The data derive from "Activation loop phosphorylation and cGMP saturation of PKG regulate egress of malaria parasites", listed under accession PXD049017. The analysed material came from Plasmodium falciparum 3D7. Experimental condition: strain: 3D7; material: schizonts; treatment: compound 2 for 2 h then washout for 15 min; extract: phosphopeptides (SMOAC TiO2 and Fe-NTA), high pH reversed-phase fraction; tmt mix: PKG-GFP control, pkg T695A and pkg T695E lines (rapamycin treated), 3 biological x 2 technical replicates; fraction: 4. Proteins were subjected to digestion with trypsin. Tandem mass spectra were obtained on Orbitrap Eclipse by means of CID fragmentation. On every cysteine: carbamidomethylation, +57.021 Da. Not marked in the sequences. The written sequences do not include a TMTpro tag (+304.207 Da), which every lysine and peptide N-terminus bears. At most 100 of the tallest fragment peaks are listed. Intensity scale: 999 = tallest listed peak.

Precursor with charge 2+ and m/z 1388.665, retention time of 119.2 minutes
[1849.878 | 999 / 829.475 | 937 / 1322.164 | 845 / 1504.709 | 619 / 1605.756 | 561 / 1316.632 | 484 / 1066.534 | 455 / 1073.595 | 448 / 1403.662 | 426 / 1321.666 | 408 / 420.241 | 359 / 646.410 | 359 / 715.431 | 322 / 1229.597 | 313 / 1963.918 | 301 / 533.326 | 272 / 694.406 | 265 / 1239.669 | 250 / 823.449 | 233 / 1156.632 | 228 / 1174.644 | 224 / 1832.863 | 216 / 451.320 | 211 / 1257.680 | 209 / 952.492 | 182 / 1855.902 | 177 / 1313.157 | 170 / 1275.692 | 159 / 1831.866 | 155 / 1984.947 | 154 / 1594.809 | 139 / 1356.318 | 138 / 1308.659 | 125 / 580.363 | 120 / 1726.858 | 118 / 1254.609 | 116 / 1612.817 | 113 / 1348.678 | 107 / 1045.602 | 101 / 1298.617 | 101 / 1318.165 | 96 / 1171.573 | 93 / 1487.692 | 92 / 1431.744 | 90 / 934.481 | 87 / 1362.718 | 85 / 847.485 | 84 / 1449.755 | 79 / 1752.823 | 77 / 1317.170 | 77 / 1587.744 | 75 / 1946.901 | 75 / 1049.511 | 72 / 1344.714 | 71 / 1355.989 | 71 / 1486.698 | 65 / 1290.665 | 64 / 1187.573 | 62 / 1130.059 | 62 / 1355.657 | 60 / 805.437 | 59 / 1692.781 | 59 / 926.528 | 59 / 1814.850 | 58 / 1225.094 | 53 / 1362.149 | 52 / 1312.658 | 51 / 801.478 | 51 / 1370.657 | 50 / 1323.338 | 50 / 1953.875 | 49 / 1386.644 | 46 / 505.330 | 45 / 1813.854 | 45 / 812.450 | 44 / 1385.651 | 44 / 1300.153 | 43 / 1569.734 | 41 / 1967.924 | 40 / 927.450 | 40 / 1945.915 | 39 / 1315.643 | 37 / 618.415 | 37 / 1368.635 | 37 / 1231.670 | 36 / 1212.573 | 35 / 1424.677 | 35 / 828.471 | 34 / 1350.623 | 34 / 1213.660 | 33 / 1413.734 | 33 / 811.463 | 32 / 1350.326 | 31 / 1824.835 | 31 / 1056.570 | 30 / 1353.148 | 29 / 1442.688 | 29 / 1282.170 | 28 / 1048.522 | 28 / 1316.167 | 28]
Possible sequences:
#1 DILS[Phospho]NPFTTSSYNEENEK: very high, 99%
Cleavages seen: 17 of 17
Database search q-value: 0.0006
Protein's organism: Plasmodium falciparum
Observed mass: 2775.315 Da
Order taken from the database: none
Labelled peaks: y13 (1849.88), b5-H3PO4 (829.48), y10 (1504.71), y11 (1605.76), y8 (1316.63), y6 (1066.53), b7-H3PO4 (1073.60), y9 (1403.66), b1 (420.24), b3 (646.41), b4-H3PO4 (715.43), y7 (1229.60), y14 (1963.92), b2 (533.33), y3 (694.41), y4 (823.45), b8-H3PO4 (1174.64), y13-NH3 (1832.86), y1 (451.32), y5 (952.49), b14-H3PO4 (1855.90), b9-H3PO4 (1275.69), y13-H2O (1831.87), b15-H3PO4 (1984.95), y2 (580.36), b13-H3PO4 (1726.86), b8-H2O (1254.61), b12-H3PO4 (1612.82), y8-H2O (1298.62), b7 (1171.57), y10-NH3 (1487.69), y5-H2O (934.48), b10-H3PO4 (1362.72), b11-H3PO4 (1449.76), y12 (1752.82), y11-H2O (1587.74), y14-NH3 (1946.90), y6-NH3 (1049.51), y10-H2O (1486.70), y17-H3PO4++ (1130.06), b9-H2O (1355.66), y4-H2O (805.44), b12-H2O (1692.78), b6-H3PO4 (926.53), b14 (1953.88), y9-NH3 (1386.64), a2 (505.33), y9-H2O (1385.65), b5 (927.45), y14-H2O (1945.92), a3 (618.42), y7-NH3 (1212.57), b13 (1824.84), b10-H2O (1442.69), y6-H2O (1048.52)